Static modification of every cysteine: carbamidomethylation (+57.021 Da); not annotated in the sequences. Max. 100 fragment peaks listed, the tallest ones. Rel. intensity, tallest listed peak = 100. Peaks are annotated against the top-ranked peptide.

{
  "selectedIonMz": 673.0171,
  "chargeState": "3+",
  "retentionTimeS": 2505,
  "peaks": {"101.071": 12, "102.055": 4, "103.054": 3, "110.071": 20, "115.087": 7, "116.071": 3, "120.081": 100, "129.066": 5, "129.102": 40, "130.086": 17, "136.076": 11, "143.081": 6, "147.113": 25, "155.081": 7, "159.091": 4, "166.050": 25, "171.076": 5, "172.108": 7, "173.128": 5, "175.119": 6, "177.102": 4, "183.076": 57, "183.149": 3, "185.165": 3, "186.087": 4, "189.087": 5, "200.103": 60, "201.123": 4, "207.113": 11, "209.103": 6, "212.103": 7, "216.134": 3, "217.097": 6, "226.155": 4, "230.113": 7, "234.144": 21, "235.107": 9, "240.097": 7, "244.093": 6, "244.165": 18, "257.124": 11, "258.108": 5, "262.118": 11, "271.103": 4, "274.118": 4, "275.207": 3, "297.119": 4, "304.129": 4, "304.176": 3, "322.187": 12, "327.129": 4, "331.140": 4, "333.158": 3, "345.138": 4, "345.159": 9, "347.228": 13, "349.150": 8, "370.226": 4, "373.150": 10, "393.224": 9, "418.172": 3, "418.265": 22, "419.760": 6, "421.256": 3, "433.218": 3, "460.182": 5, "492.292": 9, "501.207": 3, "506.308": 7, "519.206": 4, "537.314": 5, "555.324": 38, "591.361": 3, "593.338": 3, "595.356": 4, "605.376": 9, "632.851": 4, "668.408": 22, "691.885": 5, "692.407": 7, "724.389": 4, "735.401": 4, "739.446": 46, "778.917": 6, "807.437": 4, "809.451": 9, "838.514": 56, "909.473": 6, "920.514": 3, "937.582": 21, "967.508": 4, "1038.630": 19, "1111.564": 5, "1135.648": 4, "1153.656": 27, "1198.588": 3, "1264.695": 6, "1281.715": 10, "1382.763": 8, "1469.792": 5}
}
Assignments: {"y1": 147.113, "y2": 234.144, "y3": 347.228, "y4": 418.265, "y5": 555.324, "y6": 668.408, "y7": 739.446, "y7++": 370.226, "y8": 838.514, "y8++": 419.760, "y9": 937.582, "y10": 1038.630, "y11": 1153.656, "y12": 1281.715, "y13": 1382.763, "y13++": 691.885, "y14": 1469.792, "y14++": 735.401, "y15++": 778.917, "y18++": 909.473, "b2": 200.103, "b3": 257.124, "y1-H2O": 129.102, "y1-NH3": 130.086, "y2-H2O": 216.134, "y4-NH3++": 201.123, "y5-H2O": 537.314, "y11-H2O": 1135.648, "y12-NH3": 1264.695, "y12-NH3++": 632.851, "b2-NH3": 183.076, "b3-NH3": 240.097, "b4-NH3": 297.119, "a2": 172.108, "ST-H2O internal": 171.076, "QG internal": 186.087, "ST internal": 189.087, "FS-CO internal": 207.113, "HA internal": 209.103, "TQ-H2O internal": 212.103, "FS-H2O internal": 217.097, "TQ internal": 230.113, "FS internal": 235.107, "QD internal": 244.093, "GGF internal": 262.118, "ALH internal": 322.187, "TQD-H2O internal": 327.129, "TQD internal": 345.138, "GGFS internal": 349.150, "ALHA internal": 393.224, "VALH internal": 421.256, "Q immonium": 101.071, "H immonium": 110.071, "F immonium": 120.081}
Peptide call: AQGGFSSTQDTVVALHALSK - 99%
Chemical formula: C87H141N25O30
Intensity explained: 77%
Backbone bonds with an ion: 17 of 19
Source protein: Alpha-2-macroglobulin (A2M, P01023)
Position in protein: 1244-1263
Organism: Homo sapiens
Precursor neutral mass: 2016.029 Da
Termini: one end was not made by the enzyme

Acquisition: Species listed for the study: Homo sapiens and Mycobacterium tuberculosis H37Rv. EBC lyophilised; 35 µg protein in 5% SDS, TCEP/chloroacetamide, S-Trap trypsin digestion; nanoLC C18 50 cm, 60 min gradient, Q Exactive HF-X DDA top12 HCD; Mascot search against human and M. tuberculosis H37Rv. Conditions of this sample: material: exhaled breath condensate; extract: total protein, trypsin digest. For digestion, trypsin was used. Instrument for these spectra: Q Exactive HF-X.